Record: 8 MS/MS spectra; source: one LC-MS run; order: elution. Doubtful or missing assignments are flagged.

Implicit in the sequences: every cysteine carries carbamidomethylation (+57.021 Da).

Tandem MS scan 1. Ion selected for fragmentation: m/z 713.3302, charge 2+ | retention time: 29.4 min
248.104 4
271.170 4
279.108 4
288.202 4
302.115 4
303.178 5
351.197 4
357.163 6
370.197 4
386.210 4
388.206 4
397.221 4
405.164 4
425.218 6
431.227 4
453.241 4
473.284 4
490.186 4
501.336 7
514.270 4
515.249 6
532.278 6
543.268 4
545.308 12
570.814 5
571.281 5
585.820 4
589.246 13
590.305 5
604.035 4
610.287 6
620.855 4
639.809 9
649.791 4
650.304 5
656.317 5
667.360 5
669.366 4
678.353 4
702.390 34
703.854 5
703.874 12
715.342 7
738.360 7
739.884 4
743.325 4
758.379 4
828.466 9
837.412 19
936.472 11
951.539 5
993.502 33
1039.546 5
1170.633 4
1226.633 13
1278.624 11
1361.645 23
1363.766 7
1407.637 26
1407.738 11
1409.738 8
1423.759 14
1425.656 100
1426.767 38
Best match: M[Oxidation]PGMGVYEEQIR
Assignment confidence: almost certain, 99%
Competing matches: n/a
Modified residues: oxidation on M1; Monoisotopic mass: 1424.6428 Da; Mass error: +2.1 ppm; Observed mass: 1424.646 Da; Order taken from the database: P2-G3, Y7-E8, E9-Q10, I11-R12
Assignments:
248.104 4 ?
271.170 4 ?
279.108 4 ?
288.202 4 y2
302.115 4 b3
303.178 5 ?
351.197 4 ?
357.163 6 ?
370.197 4 ?
386.210 4 ?
388.206 4 ?
397.221 4 ?
405.164 4 ?
425.218 6 ?
431.227 4 ?
453.241 4 ?
473.284 4 ?
490.186 4 b5
501.336 7 ?
514.270 4 ?
515.249 6 ?
532.278 6 ?
543.268 4 ?
545.308 12 y4
570.814 5 ?
571.281 5 ?
585.820 4 ?
589.246 13 b6
590.305 5 ?
604.035 4 ?
610.287 6 ?
620.855 4 ?
639.809 9 y11 2+
649.791 4 ?
650.304 5 ?
656.317 5 ?
667.360 5 ?
669.366 4 ?
678.353 4 ?
702.390 34 ?
703.854 5 ?
703.874 12 ?
715.342 7 ?
738.360 7 ?
739.884 4 ?
743.325 4 ?
758.379 4 ?
828.466 9 ?
837.412 19 y6
936.472 11 y7
951.539 5 ?
993.502 33 y8
1039.546 5 ?
1170.633 4 ?
1226.633 13 ?
1278.624 11 y11
1361.645 23 ?
1363.766 7 ?
1407.637 26 ?
1407.738 11 ?
1409.738 8 ?
1423.759 14 ?
1425.656 100 precursor
1426.767 38 ?

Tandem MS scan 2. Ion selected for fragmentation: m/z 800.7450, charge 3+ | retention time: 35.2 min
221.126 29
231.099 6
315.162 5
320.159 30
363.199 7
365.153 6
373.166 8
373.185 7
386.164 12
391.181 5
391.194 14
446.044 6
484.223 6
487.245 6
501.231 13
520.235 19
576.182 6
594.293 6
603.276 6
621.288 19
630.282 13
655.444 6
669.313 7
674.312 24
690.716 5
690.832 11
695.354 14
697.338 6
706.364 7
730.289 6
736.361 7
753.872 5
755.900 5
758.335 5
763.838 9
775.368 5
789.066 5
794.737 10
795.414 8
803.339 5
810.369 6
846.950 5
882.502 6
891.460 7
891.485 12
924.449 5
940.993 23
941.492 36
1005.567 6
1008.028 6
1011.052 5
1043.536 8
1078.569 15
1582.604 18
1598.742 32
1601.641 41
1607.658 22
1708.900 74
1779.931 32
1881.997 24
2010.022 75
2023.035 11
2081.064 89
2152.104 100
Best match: TFAAETAPTIQEHLNMAEGLKK
Assignment confidence: highly likely, 90%
Competing matches: n/a
Modified residues: none; Monoisotopic mass: 2399.2155 Da; Mass error: -1.0 ppm; Observed mass: 2399.213 Da; Order taken from the database: T1-F2, P8-T9, I10-K22
Assignments:
221.126 29 a2
231.099 6 ?
315.162 5 ?
320.159 30 b3
363.199 7 a4
365.153 6 ?
373.166 8 ?
373.185 7 b4-H2O
386.164 12 ?
391.181 5 ?
391.194 14 b4
446.044 6 ?
484.223 6 ?
487.245 6 ?
501.231 13 ?
520.235 19 b5
576.182 6 ?
594.293 6 ?
603.276 6 b6-H2O
621.288 19 b6
630.282 13 ?
655.444 6 ?
669.313 7 ?
674.312 24 b7-H2O
690.716 5 ?
690.832 11 b13-NH3 2+
695.354 14 ?
697.338 6 ?
706.364 7 ?
730.289 6 ?
736.361 7 ?
753.872 5 ?
755.900 5 y13 2+
758.335 5 ?
763.838 9 ?
775.368 5 ?
789.066 5 ?
794.737 10 precursor-H2O 3+
795.414 8 ?
803.339 5 ?
810.369 6 ?
846.950 5 ?
882.502 6 ?
891.460 7 ?
891.485 12 ?
924.449 5 ?
940.993 23 y17 2+
941.492 36 y17 2+ isotope
1005.567 6 ?
1008.028 6 ?
1011.052 5 ?
1043.536 8 ?
1078.569 15 ?
1582.604 18 ?
1598.742 32 ?
1601.641 41 ?
1607.658 22 ?
1708.900 74 y15
1779.931 32 y16
1881.997 24 ?
2010.022 75 y18
2023.035 11 ?
2081.064 89 y19
2152.104 100 y20

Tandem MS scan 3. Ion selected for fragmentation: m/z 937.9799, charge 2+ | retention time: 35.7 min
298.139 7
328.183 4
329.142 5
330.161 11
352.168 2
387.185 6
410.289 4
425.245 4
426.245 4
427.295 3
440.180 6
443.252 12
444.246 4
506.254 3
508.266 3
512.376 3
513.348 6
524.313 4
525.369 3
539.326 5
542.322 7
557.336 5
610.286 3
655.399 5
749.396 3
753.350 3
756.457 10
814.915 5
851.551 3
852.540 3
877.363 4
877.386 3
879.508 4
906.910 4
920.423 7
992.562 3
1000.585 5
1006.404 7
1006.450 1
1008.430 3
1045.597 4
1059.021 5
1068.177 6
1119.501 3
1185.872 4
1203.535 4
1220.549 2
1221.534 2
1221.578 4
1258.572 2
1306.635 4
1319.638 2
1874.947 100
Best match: IDTLLVTLEPCNHHGR
Assignment confidence: highly likely, 90%
Competing matches: n/a
Modified residues: only the fixed ones; Monoisotopic mass: 1873.9469 Da; Mass error: -0.9 ppm; Observed mass: 1873.945 Da; Order taken from the database: I1-T3, P10-N12, H13-R16
Assignments:
298.139 7 ?
328.183 4 ?
329.142 5 ?
330.161 11 b3
352.168 2 y3-NH3
387.185 6 ?
410.289 4 ?
425.245 4 b4-H2O
426.245 4 ?
427.295 3 ?
440.180 6 ?
443.252 12 b4
444.246 4 ?
506.254 3 y4
508.266 3 ?
512.376 3 ?
513.348 6 ?
524.313 4 ?
525.369 3 ?
539.326 5 ?
542.322 7 ?
557.336 5 ?
610.286 3 ?
655.399 5 b6
749.396 3 ?
753.350 3 ?
756.457 10 b7
814.915 5 y14-H2O 2+
851.551 3 ?
852.540 3 ?
877.363 4 ?
877.386 3 y7
879.508 4 ?
906.910 4 ?
920.423 7 ?
992.562 3 ?
1000.585 5 ?
1006.404 7 y8
1006.450 1 ?
1008.430 3 ?
1045.597 4 ?
1059.021 5 ?
1068.177 6 ?
1119.501 3 y9
1185.872 4 ?
1203.535 4 y10-NH3
1220.549 2 y10
1221.534 2 ?
1221.578 4 ?
1258.572 2 ?
1306.635 4 ?
1319.638 2 y11
1874.947 100 precursor

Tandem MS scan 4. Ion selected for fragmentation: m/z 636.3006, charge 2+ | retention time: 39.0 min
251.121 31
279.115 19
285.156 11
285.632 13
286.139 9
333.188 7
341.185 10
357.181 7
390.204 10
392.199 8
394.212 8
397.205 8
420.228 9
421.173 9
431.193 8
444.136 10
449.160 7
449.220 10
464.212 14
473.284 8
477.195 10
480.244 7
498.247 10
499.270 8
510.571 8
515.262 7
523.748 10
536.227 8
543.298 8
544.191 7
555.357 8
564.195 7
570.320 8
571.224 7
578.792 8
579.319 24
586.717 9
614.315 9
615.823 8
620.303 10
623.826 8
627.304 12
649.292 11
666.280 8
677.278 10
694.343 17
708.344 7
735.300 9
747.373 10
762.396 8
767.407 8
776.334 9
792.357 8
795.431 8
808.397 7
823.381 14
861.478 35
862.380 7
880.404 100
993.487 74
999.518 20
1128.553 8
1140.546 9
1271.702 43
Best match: MFLGEDFDVAK
Assignment confidence: almost certain, 99%
Competing matches: n/a
Modified residues: none; Monoisotopic mass: 1270.5904 Da; Mass error: -2.9 ppm; Observed mass: 1270.587 Da; Order taken from the database: F7-K11
Assignments:
251.121 31 a2
279.115 19 b2
285.156 11 ?
285.632 13 ?
286.139 9 int(DVA)
333.188 7 ?
341.185 10 ?
357.181 7 ?
390.204 10 ?
392.199 8 b3
394.212 8 ?
397.205 8 ?
420.228 9 ?
421.173 9 ?
431.193 8 ?
444.136 10 ?
449.160 7 ?
449.220 10 b4
464.212 14 ?
473.284 8 ?
477.195 10 int(DFDV)
480.244 7 ?
498.247 10 ?
499.270 8 ?
510.571 8 ?
515.262 7 ?
523.748 10 ?
536.227 8 ?
543.298 8 ?
544.191 7 ?
555.357 8 ?
564.195 7 ?
570.320 8 ?
571.224 7 ?
578.792 8 ?
579.319 24 y5
586.717 9 ?
614.315 9 ?
615.823 8 ?
620.303 10 ?
623.826 8 ?
627.304 12 ?
649.292 11 ?
666.280 8 ?
677.278 10 ?
694.343 17 y6
708.344 7 ?
735.300 9 ?
747.373 10 ?
762.396 8 ?
767.407 8 ?
776.334 9 ?
792.357 8 ?
795.431 8 ?
808.397 7 ?
823.381 14 y7
861.478 35 ?
862.380 7 ?
880.404 100 y8
993.487 74 y9
999.518 20 ?
1128.553 8 ?
1140.546 9 y10
1271.702 43 ?

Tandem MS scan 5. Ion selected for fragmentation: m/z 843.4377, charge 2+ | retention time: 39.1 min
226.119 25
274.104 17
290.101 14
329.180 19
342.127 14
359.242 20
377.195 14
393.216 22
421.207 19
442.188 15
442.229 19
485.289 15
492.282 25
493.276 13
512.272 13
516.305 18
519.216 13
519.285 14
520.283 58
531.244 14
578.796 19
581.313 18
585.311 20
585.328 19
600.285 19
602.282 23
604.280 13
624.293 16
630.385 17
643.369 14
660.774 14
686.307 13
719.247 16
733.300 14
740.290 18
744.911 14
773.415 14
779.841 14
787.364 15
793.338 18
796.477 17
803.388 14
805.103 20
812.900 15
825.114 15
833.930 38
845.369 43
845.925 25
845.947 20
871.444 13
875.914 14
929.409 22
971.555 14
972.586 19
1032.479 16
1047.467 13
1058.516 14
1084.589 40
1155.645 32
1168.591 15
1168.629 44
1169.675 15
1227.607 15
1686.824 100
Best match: SDAASVADPELTAVLAR
Assignment confidence: highly likely, 90%
Competing matches: n/a
Modified residues: none; Monoisotopic mass: 1684.8632 Da; Mass error: -1.4 ppm; Observed mass: 1684.861 Da; Order taken from the database: S1-A3, A4-V6, P9-L11, T12-V14, L15-R17
Assignments:
226.119 25 ?
274.104 17 b3
290.101 14 ?
329.180 19 ?
342.127 14 ?
359.242 20 y3
377.195 14 ?
393.216 22 ?
421.207 19 ?
442.188 15 ?
442.229 19 ?
485.289 15 y9 2+
492.282 25 ?
493.276 13 ?
512.272 13 ?
516.305 18 ?
519.216 13 ?
519.285 14 ?
520.283 58 ?
531.244 14 b6
578.796 19 ?
581.313 18 ?
585.311 20 ?
585.328 19 ?
600.285 19 ?
602.282 23 b7
604.280 13 ?
624.293 16 ?
630.385 17 y6
643.369 14 ?
660.774 14 ?
686.307 13 ?
719.247 16 ?
733.300 14 ?
740.290 18 ?
744.911 14 ?
773.415 14 ?
779.841 14 ?
787.364 15 ?
793.338 18 ?
796.477 17 ?
803.388 14 ?
805.103 20 ?
812.900 15 ?
825.114 15 ?
833.930 38 ?
845.369 43 ?
845.925 25 ?
845.947 20 ?
871.444 13 ?
875.914 14 ?
929.409 22 ?
971.555 14 ?
972.586 19 ?
1032.479 16 ?
1047.467 13 ?
1058.516 14 ?
1084.589 40 y10
1155.645 32 y11
1168.591 15 ?
1168.629 44 ?
1169.675 15 ?
1227.607 15 ?
1686.824 100 ?

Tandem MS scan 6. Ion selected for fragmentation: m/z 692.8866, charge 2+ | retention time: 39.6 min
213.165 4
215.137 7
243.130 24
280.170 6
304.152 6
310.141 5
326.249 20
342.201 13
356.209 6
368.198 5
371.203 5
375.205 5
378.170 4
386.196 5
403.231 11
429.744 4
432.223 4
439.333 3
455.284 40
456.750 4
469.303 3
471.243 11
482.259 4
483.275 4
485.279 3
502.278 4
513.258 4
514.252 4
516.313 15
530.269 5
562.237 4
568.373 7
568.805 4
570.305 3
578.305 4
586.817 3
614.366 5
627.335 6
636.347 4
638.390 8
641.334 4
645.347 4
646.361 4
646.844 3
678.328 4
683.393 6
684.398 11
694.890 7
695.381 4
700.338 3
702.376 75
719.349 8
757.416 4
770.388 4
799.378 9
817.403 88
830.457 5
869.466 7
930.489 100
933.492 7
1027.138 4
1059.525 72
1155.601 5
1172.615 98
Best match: LVLELDGEIVER
Assignment confidence: almost certain, 99%
Competing matches: n/a
Modified residues: none; Monoisotopic mass: 1383.7609 Da; Mass error: -1.7 ppm; Observed mass: 1383.759 Da; Order taken from the database: V10-R12
Assignments:
213.165 4 ?
215.137 7 ?
243.130 24 ?
280.170 6 ?
304.152 6 ?
310.141 5 ?
326.249 20 b3
342.201 13 int(VLE)
356.209 6 ?
368.198 5 ?
371.203 5 ?
375.205 5 ?
378.170 4 ?
386.196 5 y3-NH3
403.231 11 y3
429.744 4 ?
432.223 4 ?
439.333 3 ?
455.284 40 b4
456.750 4 y8-H2O 2+
469.303 3 ?
471.243 11 int(LELD)
482.259 4 ?
483.275 4 ?
485.279 3 ?
502.278 4 ?
513.258 4 ?
514.252 4 ?
516.313 15 y4
530.269 5 y9 2+
562.237 4 ?
568.373 7 b5
568.805 4 ?
570.305 3 ?
578.305 4 y10-NH3 2+
586.817 3 y10 2+
614.366 5 ?
627.335 6 y5-H2O
636.347 4 y11 2+
638.390 8 ?
641.334 4 ?
645.347 4 y5
646.361 4 ?
646.844 3 ?
678.328 4 ?
683.393 6 b6
684.398 11 ?
694.890 7 ?
695.381 4 ?
700.338 3 ?
702.376 75 y6
719.349 8 ?
757.416 4 ?
770.388 4 ?
799.378 9 ?
817.403 88 y7
830.457 5 ?
869.466 7 b8
930.489 100 y8
933.492 7 ?
1027.138 4 ?
1059.525 72 y9
1155.601 5 y10-NH3
1172.615 98 y10

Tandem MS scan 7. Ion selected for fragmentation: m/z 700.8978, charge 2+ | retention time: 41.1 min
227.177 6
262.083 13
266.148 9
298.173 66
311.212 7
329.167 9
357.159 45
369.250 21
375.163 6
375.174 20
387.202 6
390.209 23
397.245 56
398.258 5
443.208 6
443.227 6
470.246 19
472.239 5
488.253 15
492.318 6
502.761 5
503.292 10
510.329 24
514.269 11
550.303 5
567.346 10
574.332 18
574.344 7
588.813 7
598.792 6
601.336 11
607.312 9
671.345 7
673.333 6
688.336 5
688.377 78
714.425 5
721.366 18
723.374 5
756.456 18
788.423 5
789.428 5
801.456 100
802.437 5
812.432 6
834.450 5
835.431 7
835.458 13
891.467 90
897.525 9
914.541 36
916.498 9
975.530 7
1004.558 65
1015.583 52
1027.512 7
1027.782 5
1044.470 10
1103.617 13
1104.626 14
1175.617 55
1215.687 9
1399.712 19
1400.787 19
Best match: SPLVLGLNGEFVR
Assignment confidence: almost certain, 99%
Competing matches: n/a
Modified residues: none; Monoisotopic mass: 1399.7823 Da; Mass error: -0.9 ppm; Observed mass: 1399.781 Da; Order taken from the database: S1-L3, E10-R13
Assignments:
227.177 6 ?
262.083 13 ?
266.148 9 ?
298.173 66 b3
311.212 7 ?
329.167 9 ?
357.159 45 ?
369.250 21 a4
375.163 6 ?
375.174 20 ?
387.202 6 ?
390.209 23 ?
397.245 56 b4
398.258 5 ?
443.208 6 ?
443.227 6 ?
470.246 19 ?
472.239 5 ?
488.253 15 ?
492.318 6 b5-H2O
502.761 5 ?
503.292 10 ?
510.329 24 b5
514.269 11 ?
550.303 5 y4
567.346 10 b6
574.332 18 ?
574.344 7 ?
588.813 7 ?
598.792 6 ?
601.336 11 ?
607.312 9 y5
671.345 7 ?
673.333 6 ?
688.336 5 ?
688.377 78 ?
714.425 5 ?
721.366 18 y6
723.374 5 ?
756.456 18 ?
788.423 5 ?
789.428 5 ?
801.456 100 ?
802.437 5 ?
812.432 6 ?
834.450 5 y7
835.431 7 ?
835.458 13 ?
891.467 90 y8
897.525 9 ?
914.541 36 ?
916.498 9 ?
975.530 7 ?
1004.558 65 y9
1015.583 52 ?
1027.512 7 ?
1027.782 5 ?
1044.470 10 ?
1103.617 13 y10
1104.626 14 y10 isotope
1175.617 55 ?
1215.687 9 ?
1399.712 19 ?
1400.787 19 precursor
Likely interfering peptide: ILCTLINALQSR [z=2] - b2 227.177, y3 390.209, b4 488.253, y4 503.292, y5 574.332, b5 601.336, y6 688.377, b6 714.425, y7 801.456, y8 914.541, y10 1175.617

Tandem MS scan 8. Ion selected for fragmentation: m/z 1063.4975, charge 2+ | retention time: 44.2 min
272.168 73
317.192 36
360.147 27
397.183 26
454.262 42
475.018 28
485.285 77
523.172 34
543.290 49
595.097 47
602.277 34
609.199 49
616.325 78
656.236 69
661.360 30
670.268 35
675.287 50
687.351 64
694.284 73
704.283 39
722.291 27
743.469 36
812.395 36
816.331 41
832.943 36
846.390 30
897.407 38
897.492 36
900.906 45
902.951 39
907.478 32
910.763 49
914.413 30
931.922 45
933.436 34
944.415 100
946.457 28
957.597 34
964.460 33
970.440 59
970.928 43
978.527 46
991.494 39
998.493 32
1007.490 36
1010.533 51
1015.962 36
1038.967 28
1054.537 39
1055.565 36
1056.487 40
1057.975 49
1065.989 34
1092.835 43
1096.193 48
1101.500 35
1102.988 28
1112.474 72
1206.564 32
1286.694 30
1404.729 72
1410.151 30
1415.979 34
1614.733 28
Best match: NMTDM[Oxidation]IGGLYPMVAMGGVPR
Assignment confidence: more likely than not, 75%
Competing matches: NM[Oxidation]TDMIGGLYPMVAMGGVPR [less likely, 10%]
The doubt is over which residue is modified.
Observed mass: 2124.980 Da
Assignments (first sequence):
272.168 73 y2
317.192 36 ?
360.147 27 ?
397.183 26 ?
454.262 42 ?
475.018 28 ?
485.285 77 y5
523.172 34 ?
543.290 49 ?
595.097 47 ?
602.277 34 ?
609.199 49 b5
616.325 78 y6
656.236 69 ?
661.360 30 ?
670.268 35 ?
675.287 50 ?
687.351 64 y7
694.284 73 ?
704.283 39 b6-H2O
722.291 27 b6
743.469 36 ?
812.395 36 ?
816.331 41 ?
832.943 36 ?
846.390 30 ?
897.407 38 ?
897.492 36 ?
900.906 45 ?
902.951 39 ?
907.478 32 ?
910.763 49 ?
914.413 30 ?
931.922 45 ?
933.436 34 ?
944.415 100 ?
946.457 28 ?
957.597 34 ?
964.460 33 ?
970.440 59 ?
970.928 43 ?
978.527 46 ?
991.494 39 ?
998.493 32 ?
1007.490 36 ?
1010.533 51 ?
1015.962 36 ?
1038.967 28 ?
1054.537 39 ?
1055.565 36 ?
1056.487 40 ?
1057.975 49 ?
1065.989 34 ?
1092.835 43 ?
1096.193 48 ?
1101.500 35 ?
1102.988 28 ?
1112.474 72 b10
1206.564 32 ?
1286.694 30 ?
1404.729 72 y14
1410.151 30 ?
1415.979 34 ?
1614.733 28 ?

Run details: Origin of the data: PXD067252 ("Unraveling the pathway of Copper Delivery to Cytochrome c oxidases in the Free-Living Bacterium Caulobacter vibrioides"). Taxonomy: Caulobacter vibrioides NA1000. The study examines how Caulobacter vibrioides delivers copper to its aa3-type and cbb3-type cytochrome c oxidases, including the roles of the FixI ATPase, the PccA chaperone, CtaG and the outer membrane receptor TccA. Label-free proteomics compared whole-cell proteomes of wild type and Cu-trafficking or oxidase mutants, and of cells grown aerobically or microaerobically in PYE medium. Sample conditions: strain: NA1000; material: whole cells. Peptides were produced with trypsin as the protease. Analysis was carried out on timsTOF Pro.